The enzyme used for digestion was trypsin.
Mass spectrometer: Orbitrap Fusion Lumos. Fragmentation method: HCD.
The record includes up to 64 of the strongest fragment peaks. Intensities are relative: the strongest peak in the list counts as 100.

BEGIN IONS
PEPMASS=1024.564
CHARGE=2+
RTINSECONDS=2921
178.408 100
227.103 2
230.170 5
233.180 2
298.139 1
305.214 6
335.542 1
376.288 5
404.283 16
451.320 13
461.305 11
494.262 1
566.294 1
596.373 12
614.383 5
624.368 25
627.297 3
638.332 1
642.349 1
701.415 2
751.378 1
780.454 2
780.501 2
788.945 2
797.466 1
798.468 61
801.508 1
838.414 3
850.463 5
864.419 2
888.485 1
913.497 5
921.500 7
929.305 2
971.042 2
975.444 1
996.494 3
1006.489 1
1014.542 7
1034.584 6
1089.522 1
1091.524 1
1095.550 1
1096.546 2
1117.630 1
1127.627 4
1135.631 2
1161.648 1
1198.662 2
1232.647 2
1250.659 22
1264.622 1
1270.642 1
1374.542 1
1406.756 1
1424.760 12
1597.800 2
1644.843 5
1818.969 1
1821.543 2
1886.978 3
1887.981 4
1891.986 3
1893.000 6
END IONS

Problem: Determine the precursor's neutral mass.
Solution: 2047.113 Da, obtained as 2 × (m/z − 1.00728).

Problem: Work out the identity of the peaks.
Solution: 451.320 = y1 +K(tmtpro), 614.383 = y2 +Y, 701.415 = y3 +S, 798.468 = y4 +P, 913.497 = y5 +D, 1014.542 = y6 +T, 1127.627 = y7 +L, 1198.662 = y8 +A, 1424.760 = y10 +PE, 1644.843 = y12 +GY, 404.283 = b1 +(tmtpro)-V, 461.305 = b2 +G, 624.368 = b3 +Y, 850.463 = b5 +PE, 921.500 = b6 +A, 1034.584 = b7 +L, 1135.631 = b8 +T, 1250.659 = b9 +D, 1597.800 = b12 +PSY, 780.454 = y4-18, 1406.756 = y10-18, 1117.630 = b8-18, 1232.647 = b9-18, 376.288 = a1, 596.373 = a3, 227.103 = internal PE, 298.139 = internal PEA, 627.297 = internal PEALTD, 305.214 = intact tag

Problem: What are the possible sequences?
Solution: (tmtpro)-VGYPEALTDPSYK(tmtpro) [confident]

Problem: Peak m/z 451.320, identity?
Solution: The peak at m/z 451.320 comes from y1, that is, the last residue (K), charge 1+.